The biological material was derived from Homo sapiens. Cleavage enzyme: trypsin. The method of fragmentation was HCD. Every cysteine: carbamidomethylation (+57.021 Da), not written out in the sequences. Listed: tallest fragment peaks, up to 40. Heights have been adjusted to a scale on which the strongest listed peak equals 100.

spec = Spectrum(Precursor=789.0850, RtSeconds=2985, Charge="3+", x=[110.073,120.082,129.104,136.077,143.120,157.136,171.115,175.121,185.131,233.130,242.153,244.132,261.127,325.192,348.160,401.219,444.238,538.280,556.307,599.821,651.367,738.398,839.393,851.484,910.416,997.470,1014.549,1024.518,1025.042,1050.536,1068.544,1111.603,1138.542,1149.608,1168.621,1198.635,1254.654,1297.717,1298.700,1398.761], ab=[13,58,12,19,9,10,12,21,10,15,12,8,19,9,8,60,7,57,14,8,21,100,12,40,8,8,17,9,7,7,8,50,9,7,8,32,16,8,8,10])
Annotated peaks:
| m/z | ion |
|---|---|
| 175.121 | y_1 |
| 401.219 | y_3 |
| 538.280 | y_4 |
| 651.367 | y_5 |
| 738.398 | y_6 |
| 851.484 | y_7 |
| 1014.549 | y_8 |
| 1111.603 | y_9 |
| 556.307 | y_9²⁺ |
| 1198.635 | y_10 |
| 599.821 | y_10²⁺ |
| 1398.761 | y_12 |
| 171.115 | b_2 |
| 1068.544 | b_10 |
| 1254.654 | b_12 |
| 261.127 | y_4-NH3²⁺ |
| 1050.536 | b_10-H2O |
| 1149.608 | b_11-H2O |
| 143.120 | a_2 |
| 244.132 | internal DK |
| 348.160 | internal SPY |
| 110.073 | imm(H) |
| 120.082 | imm(F) |
| 136.077 | imm(Y) |
Possible sequences:
* LGFGSYVDKTVSPYISIHPER: 0.99
PTMs: none
Chemical formula: C109H165N27O32
Calculated monoisotopic mass: 2364.2114 Da
Precursor error: +9.2 ppm
Bond coverage: 12 of 20
Protein match: Integrin beta-8 (ITGB8, P26012)
Residues: 186-206
Precursor neutral mass: 2364.233 Da
Stretches of unproven order: L1-G2, F3-K9, P19-E20